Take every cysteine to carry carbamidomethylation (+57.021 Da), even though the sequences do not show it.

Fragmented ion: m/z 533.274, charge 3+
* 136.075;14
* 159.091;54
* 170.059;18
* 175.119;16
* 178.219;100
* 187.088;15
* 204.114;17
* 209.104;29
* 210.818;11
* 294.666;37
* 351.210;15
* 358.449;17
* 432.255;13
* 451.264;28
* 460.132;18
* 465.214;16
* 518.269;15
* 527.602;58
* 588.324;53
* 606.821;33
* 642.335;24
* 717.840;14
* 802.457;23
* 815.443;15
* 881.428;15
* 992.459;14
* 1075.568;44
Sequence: WQAHCLTLHIYR [very high]
Molecular formula: C73H108N22O17S | Calculated mass: 1596.7984 Da | Backbone bonds with an ion: 8 of 11 | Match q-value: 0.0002 | Stretches of unproven order: W1-Q2, C5-L6, I10-Y11
Peaks accounted for:
136.075 → immonium Y
159.091 → immonium W
175.119 → y1
209.104 → int. AH
294.666 → y4^2+
351.210 → y5^2+
451.264 → y3
527.602 → parent-17^3+
588.324 → y4
606.821 → y9^2+
642.335 → y10^2+
802.457 → y6
1075.568 → y8

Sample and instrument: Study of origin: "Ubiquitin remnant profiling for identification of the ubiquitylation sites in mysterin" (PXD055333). Sampled organism(s): Homo sapiens. The sample: strain: HEK293T; material: cells; genotype: mysterin RING finger and RZ finger mutant (H4014N/H4509A) overexpression; extract: K-ε-GG ubiquitin remnant peptide enrichment. The protease here was trypsin. Run on Orbitrap Fusion Lumos, fragmented with HCD.